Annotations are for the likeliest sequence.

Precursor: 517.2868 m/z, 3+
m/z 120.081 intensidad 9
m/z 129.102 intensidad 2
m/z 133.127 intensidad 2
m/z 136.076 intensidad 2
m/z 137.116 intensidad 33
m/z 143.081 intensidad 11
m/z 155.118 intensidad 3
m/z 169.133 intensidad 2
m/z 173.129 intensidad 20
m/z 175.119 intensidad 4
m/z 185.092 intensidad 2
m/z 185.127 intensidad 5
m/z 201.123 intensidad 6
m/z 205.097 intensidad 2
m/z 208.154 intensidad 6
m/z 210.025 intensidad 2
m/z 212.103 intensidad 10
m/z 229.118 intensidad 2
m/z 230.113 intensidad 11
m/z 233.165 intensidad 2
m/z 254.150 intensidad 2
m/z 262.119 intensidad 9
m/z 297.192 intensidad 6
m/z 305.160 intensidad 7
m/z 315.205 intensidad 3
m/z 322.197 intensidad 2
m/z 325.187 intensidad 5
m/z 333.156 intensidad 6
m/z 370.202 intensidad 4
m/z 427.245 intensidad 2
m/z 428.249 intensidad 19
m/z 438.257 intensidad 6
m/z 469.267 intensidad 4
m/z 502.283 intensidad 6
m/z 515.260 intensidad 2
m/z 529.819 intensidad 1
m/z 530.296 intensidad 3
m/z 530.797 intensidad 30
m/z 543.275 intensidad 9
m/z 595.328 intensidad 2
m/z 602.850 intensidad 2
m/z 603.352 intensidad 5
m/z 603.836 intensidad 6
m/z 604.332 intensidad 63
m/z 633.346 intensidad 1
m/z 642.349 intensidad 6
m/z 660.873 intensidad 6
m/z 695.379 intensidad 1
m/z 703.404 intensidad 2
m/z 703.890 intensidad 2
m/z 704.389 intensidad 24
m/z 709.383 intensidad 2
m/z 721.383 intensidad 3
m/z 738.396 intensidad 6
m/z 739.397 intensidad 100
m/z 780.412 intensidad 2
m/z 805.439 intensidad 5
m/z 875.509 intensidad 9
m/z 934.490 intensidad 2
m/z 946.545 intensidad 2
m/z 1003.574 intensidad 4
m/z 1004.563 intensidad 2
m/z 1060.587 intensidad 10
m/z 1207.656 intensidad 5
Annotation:
- y(1) +R(+10.01), 185.127
- y(4) +TAA, 428.249
- y(5) +D, 543.275
- y(6) +V, 642.349
- y(7) +P, 739.397
- y(7)++, 370.202
- y(8) +K(+8.01), 875.509
- y(8)++, 438.257
- y(9) +A, 946.545
- y(10) +G, 1003.574
- y(10)++, 502.283
- y(11) +G, 1060.587
- y(11)++, 530.797
- y(12) +F, 1207.656
- y(12)++, 604.332
- y(13)++ +I, 660.873
- y(14)++ +S, 704.389
- b(2) +AA, 143.081
- b(3) +S, 230.113
- y(7)-H2O, 721.383
- y(12)-H2O++, 595.328
- y(14)-H2O++, 695.379
- b(3)-H2O, 212.103
- b(4)-H2O, 325.187
- internal SI-CO, 173.129
- internal SI, 201.123
- internal FG, 205.097
- internal AK(+8.01), 208.154
- internal FGG, 262.119
- internal GGAK(+8.01), 322.197
- internal FGGA, 333.156
- Imm-F, 120.081
Possible sequences:
1. AASIFGGAK(+8.01)PVDTAAR(+10.01)	0.99
Mods: a heavy SILAC label on K9 and a heavy SILAC label on R16
Formula: C55[13C]12H110N14[15N]6O21
Monoisotopic mass: 1548.8379 Da
Share of listed intensity explained: 77%
Bonds covered: 12 of 15
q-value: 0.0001
Protein match: Eukaryotic translation initiation factor 4B (EIF4B, P23588)
Location: 357-372
Taxon: Homo sapiens
Order taken from the database: T13-A15

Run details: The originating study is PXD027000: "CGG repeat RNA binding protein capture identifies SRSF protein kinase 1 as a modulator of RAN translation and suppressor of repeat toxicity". Material from Homo sapiens was analysed. Sample conditions: strain: HEK293T; material: cells; extract: FLAG pull-down of PP7-tagged RNA. The digest was prepared with trypsin. Spectra were acquired by HCD fragmentation; the instrument was Orbitrap Fusion.